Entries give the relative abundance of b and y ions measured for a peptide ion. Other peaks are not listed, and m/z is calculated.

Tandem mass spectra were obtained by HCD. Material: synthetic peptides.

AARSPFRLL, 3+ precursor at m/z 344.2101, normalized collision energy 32
132.102:6 = y1
143.081:4 = b2
193.611:4 = b4^2
242.137:4 = b5^2
245.186:5 = y2
299.183:20 = b3
323.208:4 = y5^2
386.215:27 = b4
393.722:17 = b7^2
401.287:33 = y3
444.774:18 = y7^2
480.293:100 = y8^2
548.355:41 = y4
630.336:2 = b6
645.408:26 = y5
732.440:20 = y6

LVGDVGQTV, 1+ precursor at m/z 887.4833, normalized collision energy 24
213.160:7 = b2
219.134:5 = y2
347.193:15 = y3
385.208:41 = b4
404.214:11 = y4
484.277:74 = b5
503.282:29 = y5
541.298:20 = b6
618.309:6 = y6
669.357:100 = b7
675.331:66 = y7
770.404:89 = b8
774.399:6 = y8

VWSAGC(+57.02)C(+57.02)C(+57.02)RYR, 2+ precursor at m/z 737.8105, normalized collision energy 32
175.119:71 = y1
286.155:100 = b2
338.182:27 = y2
373.187:31 = b3
407.676:6 = y5^2
487.691:6 = y6^2
516.202:14 = y7^2
551.721:24 = y8^2
595.237:57 = y9^2
654.314:6 = y4
688.276:100 = y10^2
814.345:6 = y5
1137.439:22 = b9
1189.466:20 = y9
1300.502:16 = b10

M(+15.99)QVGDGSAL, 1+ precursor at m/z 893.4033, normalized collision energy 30
276.101:82 = b2
375.170:100 = b3
432.191:9 = b4
519.241:11 = y6
547.218:17 = b5
604.240:4 = b6
618.309:24 = y7
691.272:6 = b7
762.309:5 = b8

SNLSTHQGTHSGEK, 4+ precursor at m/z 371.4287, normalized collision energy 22
147.113:11 = y1
202.082:44 = b2
239.117:4 = y7^3
279.138:4 = y5^2
327.490:6 = y9^3
333.177:4 = y3
355.169:11 = b10^3
358.172:17 = y7^2
361.172:51 = y10^3
384.179:15 = b11^3
390.183:96 = y11^3
413.196:4 = b8^2
420.209:17 = y4
422.201:21 = y8^2
427.878:100 = y12^3
465.892:11 = y13^3
490.731:28 = y9^2
541.255:28 = y10^2
557.268:3 = y5
575.765:11 = b11^2
584.771:58 = y11^2
715.337:4 = y7
843.396:4 = y8

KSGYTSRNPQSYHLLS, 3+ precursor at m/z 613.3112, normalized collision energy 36
110.071:100 = H immonium
216.134:4 = b2
219.134:11 = y2
447.725:2 = b8^2
469.277:3 = y4
496.251:1 = b9^2
560.281:4 = b10^2
603.797:15 = b11^2
624.299:1 = b6
685.328:35 = b12^2
701.857:1 = y12^2
753.858:36 = b13^2
810.400:5 = b14^2
811.900:3 = y14^2
855.416:4 = y15^2
894.443:1 = b8
1369.650:2 = b12

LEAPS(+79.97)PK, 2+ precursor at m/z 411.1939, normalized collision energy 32
147.113:27 = y1
243.134:66 = b2
244.166:100 = y2
254.612:6 = y4^2
508.217:23 = y4
708.296:17 = y6

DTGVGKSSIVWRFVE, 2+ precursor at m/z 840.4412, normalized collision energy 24
654.359:25 = y11^2
732.404:25 = y13^2
766.915:100 = b14^2
782.928:75 = y14^2
1122.594:50 = y9

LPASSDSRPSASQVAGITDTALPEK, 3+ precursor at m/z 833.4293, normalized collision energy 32
147.113:9 = y1
211.144:18 = b2
276.155:6 = y2
282.181:9 = b3
369.213:4 = b4
373.208:100 = y3
486.292:13 = y4
535.267:1 = b11^2
557.329:3 = y5
571.272:4 = b6
578.783:2 = b12^2
642.813:18 = b13^2
658.377:10 = y6
692.347:9 = b14^2
727.865:5 = b15^2
756.376:12 = b16^2
773.404:8 = y7
812.918:2 = b17^2
814.405:4 = b8
874.452:22 = y8
920.955:2 = b19^2
964.508:7 = y19^2
971.479:2 = b20^2
987.536:6 = y9
998.490:2 = b10
1006.998:2 = b21^2
1022.021:3 = y20^2
1044.557:25 = y10
1065.537:7 = y21^2
1069.527:2 = b11
1109.053:16 = y22^2
1115.594:24 = y11
1144.572:20 = y23^2
1156.559:4 = b12
1193.098:6 = y24^2
1214.663:6 = y12
1284.618:5 = b13
1383.686:3 = b14
1454.723:2 = b15
1511.745:4 = b16
1624.829:1 = b17

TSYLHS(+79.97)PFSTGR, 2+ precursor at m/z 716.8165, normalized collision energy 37
175.119:14 = y1
189.087:10 = b2
232.140:5 = y2
333.188:7 = y3
352.150:12 = b3
420.220:11 = y4
465.234:2 = b4
484.703:17 = y8^2
541.245:3 = y9^2
567.289:6 = y5
602.293:5 = b5
664.341:100 = y6
831.340:5 = y7
968.399:4 = y8

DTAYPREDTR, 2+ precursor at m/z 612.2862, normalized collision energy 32
175.119:4 = y1
217.082:2 = b2
276.167:100 = y2
288.119:3 = b3
387.199:2 = y6^2
554.773:22 = y9^2
833.379:9 = b7
948.406:53 = b8

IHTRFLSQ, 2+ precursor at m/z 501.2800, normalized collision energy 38
147.076:33 = y1
234.108:10 = y2
251.150:40 = b2
328.187:9 = b5^2
444.738:20 = y7^2
650.362:13 = y5
655.367:11 = b5
751.410:100 = y6
888.469:18 = y7

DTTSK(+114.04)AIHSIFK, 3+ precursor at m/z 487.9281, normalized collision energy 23
147.113:2 = y1
217.082:19 = b2
294.181:2 = y2
316.182:2 = y5^2
372.724:1 = y6^2
408.242:3 = y7^2
494.297:4 = y4
529.311:9 = y8^2
572.827:32 = y9^2
623.351:100 = y10^2
631.356:3 = y5
673.875:6 = y11^2
815.477:1 = y7